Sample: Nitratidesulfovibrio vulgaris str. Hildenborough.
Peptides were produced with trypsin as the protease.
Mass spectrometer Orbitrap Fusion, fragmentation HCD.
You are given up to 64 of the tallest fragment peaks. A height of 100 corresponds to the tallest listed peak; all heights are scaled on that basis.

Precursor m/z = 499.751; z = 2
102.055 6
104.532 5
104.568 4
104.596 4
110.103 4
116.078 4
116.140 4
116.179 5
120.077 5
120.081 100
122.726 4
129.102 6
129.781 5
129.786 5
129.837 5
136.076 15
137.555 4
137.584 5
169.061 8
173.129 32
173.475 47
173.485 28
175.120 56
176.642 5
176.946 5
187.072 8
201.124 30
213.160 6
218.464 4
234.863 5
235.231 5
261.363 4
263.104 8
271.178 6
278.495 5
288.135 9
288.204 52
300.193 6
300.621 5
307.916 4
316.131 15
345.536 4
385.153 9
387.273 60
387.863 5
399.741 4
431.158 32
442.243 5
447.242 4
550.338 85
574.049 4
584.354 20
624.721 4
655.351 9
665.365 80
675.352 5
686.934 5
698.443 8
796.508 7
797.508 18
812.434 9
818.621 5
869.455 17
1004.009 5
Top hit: EGFDYVLR (0.99)
Monoisotopic mass: 997.4869 Da | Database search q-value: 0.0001 | Observed mass: 997.487 Da
Ion assignments: 120.081: imm F, 550.338: y4, 665.365: y5, 387.273: y3, 175.120: y1, 288.204: y2, 431.158: b4-H2O, 869.455: y7, 316.131: b3-H2O, 136.076: imm Y, 812.434: y6, 169.061: b2-H2O, 187.072: b2, 263.104: int(FD), 271.178: y2-NH3, 102.055: a1, 213.160: int(VL)